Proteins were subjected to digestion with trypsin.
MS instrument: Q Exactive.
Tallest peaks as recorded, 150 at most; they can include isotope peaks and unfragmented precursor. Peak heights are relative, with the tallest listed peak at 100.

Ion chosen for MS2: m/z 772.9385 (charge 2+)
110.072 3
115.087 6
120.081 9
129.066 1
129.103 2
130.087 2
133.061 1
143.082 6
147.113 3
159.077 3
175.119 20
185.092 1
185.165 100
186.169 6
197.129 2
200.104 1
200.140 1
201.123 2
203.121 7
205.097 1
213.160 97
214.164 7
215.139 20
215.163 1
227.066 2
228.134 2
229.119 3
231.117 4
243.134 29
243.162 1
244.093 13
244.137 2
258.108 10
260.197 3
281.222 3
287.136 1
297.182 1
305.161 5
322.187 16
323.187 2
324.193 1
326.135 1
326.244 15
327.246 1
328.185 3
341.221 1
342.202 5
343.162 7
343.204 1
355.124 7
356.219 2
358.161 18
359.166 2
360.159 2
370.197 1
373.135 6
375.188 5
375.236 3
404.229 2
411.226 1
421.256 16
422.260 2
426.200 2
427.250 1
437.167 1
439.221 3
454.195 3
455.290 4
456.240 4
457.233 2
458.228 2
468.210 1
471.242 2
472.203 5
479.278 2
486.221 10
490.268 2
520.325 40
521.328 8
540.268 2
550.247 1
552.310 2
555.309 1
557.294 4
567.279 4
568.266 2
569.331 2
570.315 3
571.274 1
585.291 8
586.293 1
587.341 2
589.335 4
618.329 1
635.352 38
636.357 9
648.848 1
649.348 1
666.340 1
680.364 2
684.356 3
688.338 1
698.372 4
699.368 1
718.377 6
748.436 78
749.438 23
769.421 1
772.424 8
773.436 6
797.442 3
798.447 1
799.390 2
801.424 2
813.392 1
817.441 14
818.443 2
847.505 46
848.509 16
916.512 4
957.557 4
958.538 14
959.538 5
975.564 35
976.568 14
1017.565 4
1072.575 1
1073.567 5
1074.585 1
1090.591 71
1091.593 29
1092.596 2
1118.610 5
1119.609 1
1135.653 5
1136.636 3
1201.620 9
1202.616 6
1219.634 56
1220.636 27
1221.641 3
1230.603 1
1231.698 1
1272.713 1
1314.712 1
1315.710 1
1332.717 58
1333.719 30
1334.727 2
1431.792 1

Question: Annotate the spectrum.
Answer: immonium F 120.08, y1 175.12, a2 185.17, a2 M+1 186.17, int. QV-CO 200.14, int. ID-CO 201.12, b2 213.16, b2 M+1 214.16, int. LE-CO 215.14, int. QV 228.13, int. ID 229.12, int. LE 243.13, int. DQ 244.09, int. LE M+1 244.14, y2-NH3 305.16, y2 322.19, y2 M+1 323.19, int. VLE-H2O 324.19, b3 326.24, b3 M+1 327.25, int. VID 328.19, int. QVI 341.22, int. VLE 342.20, int. DQV 343.16, int. VLE M+1 343.20, int. EDQ-H2O 355.12, int. LED 358.16, int. LED M+1 359.17, int. EDQ 373.14, y3-NH3 404.23, y3 421.26, y3 M+1 422.26, b4 455.29, int. VLED 457.23, int. EDQV 472.20, y8-H2O²⁺ 479.28, int. LEDQ 486.22, y4 520.33, y4 M+1 521.33, b5 570.32, y5-NH3 618.33, y5 635.35, y5 M+1 636.36, b6-H2O 680.36, b6 698.37, y6 748.44, y6 M+1 749.44, b7 797.44, b7 M+1 798.45, y7 847.51, y7 M+1 848.51, y8-H2O 957.56, y8-NH3 958.54, y8-NH3 M+1 959.54, y8 975.56, y8 M+1 976.57, y9-H2O 1072.58, y9-NH3 1073.57, y9 1090.59, y9 M+1 1091.59, y9 M+2 1092.60, y10-H2O 1201.62, y10-H2O M+1 1202.62, y10 1219.63, y10 M+1 1220.64, y10 M+2 1221.64, y11-H2O 1314.71, y11-H2O M+1 1315.71, y11 1332.72, y11 M+1 1333.72, y11 M+2 1334.73, y12 1431.79

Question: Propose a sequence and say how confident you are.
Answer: LVLEDQVIDVVFR
Confidence: confident, 99%
Probable second peptide in the scan: MVESLQISAQLTTVVEVDVTR (3+), giving b2 231.12, b3 360.16, y3 375.24, y5 589.34, b6 688.34, y6 718.38, b7 801.42, y7 817.44, y8 916.51, y9 1017.57, y10 1118.61, y11 1231.70